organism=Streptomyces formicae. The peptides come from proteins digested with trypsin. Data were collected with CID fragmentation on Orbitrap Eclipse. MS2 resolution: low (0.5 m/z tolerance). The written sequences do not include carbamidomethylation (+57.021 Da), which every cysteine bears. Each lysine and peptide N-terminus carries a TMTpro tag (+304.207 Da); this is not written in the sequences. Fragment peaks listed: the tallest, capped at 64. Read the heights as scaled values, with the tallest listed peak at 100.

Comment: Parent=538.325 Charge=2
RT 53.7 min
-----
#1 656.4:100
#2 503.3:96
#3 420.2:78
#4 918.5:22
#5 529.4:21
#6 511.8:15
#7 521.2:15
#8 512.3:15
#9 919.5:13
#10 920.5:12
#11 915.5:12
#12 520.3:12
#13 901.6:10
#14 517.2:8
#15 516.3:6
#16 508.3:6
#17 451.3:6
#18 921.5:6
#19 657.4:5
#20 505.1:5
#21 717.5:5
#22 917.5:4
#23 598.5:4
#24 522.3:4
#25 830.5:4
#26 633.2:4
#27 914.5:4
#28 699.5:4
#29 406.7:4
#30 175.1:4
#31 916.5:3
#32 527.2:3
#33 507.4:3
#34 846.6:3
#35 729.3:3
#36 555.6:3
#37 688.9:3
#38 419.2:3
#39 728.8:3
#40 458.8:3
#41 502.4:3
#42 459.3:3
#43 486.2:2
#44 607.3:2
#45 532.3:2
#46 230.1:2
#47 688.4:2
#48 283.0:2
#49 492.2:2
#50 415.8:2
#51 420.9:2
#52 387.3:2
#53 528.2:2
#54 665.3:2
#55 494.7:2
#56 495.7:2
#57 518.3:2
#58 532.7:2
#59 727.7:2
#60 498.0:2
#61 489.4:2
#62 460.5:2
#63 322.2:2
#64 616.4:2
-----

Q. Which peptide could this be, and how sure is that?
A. DPVTLAR, near certain

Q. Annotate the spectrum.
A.
y6: 656.4
b1: 420.2
parent-H2O 2+: 529.4
b6: 901.6
b2: 517.2
y6 isotope: 657.4
b4: 717.5
b5: 830.5
y1: 175.1
b2 isotope: 518.3
a2: 489.4
b3: 616.4

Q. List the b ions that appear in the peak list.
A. b1, b2, b3, b4, b5 and b6.

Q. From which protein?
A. Phytoene dehydrogenase-related proteins (KY5_6765, A0A291QK05), residues 150 to 156; number of other genes with the same peptide: 1.